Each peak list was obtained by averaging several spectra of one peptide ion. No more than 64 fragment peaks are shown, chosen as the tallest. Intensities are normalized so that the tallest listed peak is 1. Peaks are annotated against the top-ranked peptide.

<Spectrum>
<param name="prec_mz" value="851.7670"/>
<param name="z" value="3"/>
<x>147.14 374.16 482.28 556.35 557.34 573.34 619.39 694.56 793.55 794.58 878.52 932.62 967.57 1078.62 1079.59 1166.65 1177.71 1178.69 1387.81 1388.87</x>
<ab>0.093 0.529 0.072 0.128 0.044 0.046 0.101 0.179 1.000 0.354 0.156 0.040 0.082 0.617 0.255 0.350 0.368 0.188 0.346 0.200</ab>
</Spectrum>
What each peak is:
- y1, 147.14
- y8, 878.52
- y10, 1078.62
- y11, 1177.71
- y13, 1387.81
- b7, 793.55
- b10, 1166.65
- y13^2 or b6, 694.56
- b7 isotope, 794.58
- y10 isotope, 1079.59
- y11 isotope, 1178.69
- y13 isotope, 1388.87
Proposed peptide: GHRIETVPEM[Oxidation]PLVISDSAESIEK
Confidence in the match: fairly high
Modifications: oxidation on M10
Calculated monoisotopic mass: 2552.2792 Da
Explained intensity: 80%
Bond coverage: 6 of 22
Order taken from the database: G1-V7, P8-M10, P11-L12, I14-S15, D16-E22

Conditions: The biological material was derived from Zea mays. Tandem mass spectra were obtained by HCD. Fragment masses are of low resolution, good to about 0.5 m/z.